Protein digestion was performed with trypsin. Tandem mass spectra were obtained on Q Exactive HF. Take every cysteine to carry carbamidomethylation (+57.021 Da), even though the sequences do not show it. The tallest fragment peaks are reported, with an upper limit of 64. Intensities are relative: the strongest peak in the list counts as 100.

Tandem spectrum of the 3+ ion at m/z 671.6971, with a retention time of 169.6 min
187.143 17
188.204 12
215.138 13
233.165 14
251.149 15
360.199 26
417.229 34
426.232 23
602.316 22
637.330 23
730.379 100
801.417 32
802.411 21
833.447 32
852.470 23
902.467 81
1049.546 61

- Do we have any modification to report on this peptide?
  No modifications to list.

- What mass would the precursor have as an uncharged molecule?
  Computed: 2012.069 Da. Method: (m/z − 1.00728) × 3.

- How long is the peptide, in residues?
  Length: 19 residues.

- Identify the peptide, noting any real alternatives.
  HLTPSTITLFTAGALEQGR 0.99

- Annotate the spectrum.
  internal LT-CO 187.143 | internal LT 215.138 | b2 251.149 | y3 360.199 | b8-H2O²⁺ 417.229 | b8²⁺ 426.232 | y5 602.316 | b6 637.330 | y7 730.379 | y8 801.417 | b8-H2O 833.447 | y9 902.467 | y10 1049.546

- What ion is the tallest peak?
  Assignment for m/z 730.379: y7, i.e. the last 7 residues (GALEQGR), charge 1+.